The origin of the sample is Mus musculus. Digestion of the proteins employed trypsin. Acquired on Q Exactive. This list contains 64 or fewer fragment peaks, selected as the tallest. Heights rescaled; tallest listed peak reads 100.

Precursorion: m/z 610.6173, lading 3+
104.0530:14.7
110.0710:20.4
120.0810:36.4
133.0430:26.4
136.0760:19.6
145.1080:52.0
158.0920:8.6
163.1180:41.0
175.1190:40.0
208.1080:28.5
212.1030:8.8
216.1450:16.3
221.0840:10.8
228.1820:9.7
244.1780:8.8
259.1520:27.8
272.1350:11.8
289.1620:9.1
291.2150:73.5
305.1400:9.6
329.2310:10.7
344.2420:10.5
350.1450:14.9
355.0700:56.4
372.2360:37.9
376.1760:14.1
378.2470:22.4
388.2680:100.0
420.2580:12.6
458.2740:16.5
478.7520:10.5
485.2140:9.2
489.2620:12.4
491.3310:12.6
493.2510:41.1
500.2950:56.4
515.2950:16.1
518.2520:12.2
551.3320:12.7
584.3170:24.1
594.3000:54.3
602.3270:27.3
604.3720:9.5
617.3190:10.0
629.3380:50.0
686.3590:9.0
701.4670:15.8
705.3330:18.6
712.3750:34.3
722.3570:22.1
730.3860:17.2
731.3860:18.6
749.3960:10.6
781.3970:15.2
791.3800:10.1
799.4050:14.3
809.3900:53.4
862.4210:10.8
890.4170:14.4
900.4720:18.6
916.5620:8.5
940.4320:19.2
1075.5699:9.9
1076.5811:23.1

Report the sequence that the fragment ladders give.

The precursor is at m/z 610.6173, its charge is 3+, and its neutral mass is 1828.830 Da.

Here is the y series, read from the C-terminus and starting from water plus a proton (19.018):
y1 175.1190: +156.1012 = R
y2 289.1620: +114.0430 = N
y4 493.2510: +204.0890 = a gap that may be F + G (this step gives no order)
y5 594.3000: +101.0490 = T
y6 722.3570: +128.0570 = Q
y7 809.3900: +87.0330 = S
y8 940.4320: +131.0420 = M
Gap from the last y ion to MH+: 889.41 = an open gap

b ions, from the N-terminus, starting at a proton (1.007):
b1 259.1520: +258.1447 = N with the terminal +144.10
b2 372.2360: +113.0840 = L/I
b3 500.2950: +128.0590 = Q
b4 629.3380: +129.0430 = E
b5 730.3860: +101.0480 = T
b6 890.4170: +160.0310 = C(+57.02)

Partial sequence: (+144.10)-NLQETC(+57.02)MSQT(204.0890 Da)NR. L = Leu or Ile.

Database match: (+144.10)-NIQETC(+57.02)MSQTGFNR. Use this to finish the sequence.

204.0890: GF, 204.090 by calculation
Total: 1828.832 Da calculated, 1828.830 Da from the precursor.

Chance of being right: 99%
Peak annotations:
104.0530 → Imm-M
120.0810 → Imm-F
133.0430 → Imm-C(cam)
145.1080 → cleaved tag
158.0920 → y1-NH3
175.1190 → y1
259.1520 → b1
272.1350 → y2-NH3
289.1620 → y2
344.2420 → a2
372.2360 → b2
493.2510 → y4
500.2950 → b3
594.3000 → y5
629.3380 → b4
705.3330 → y6-NH3
712.3750 → b5-H2O
722.3570 → y6
730.3860 → b5
791.3800 → y7-H2O
809.3900 → y7
862.4210 → a6
890.4170 → b6
940.4320 → y8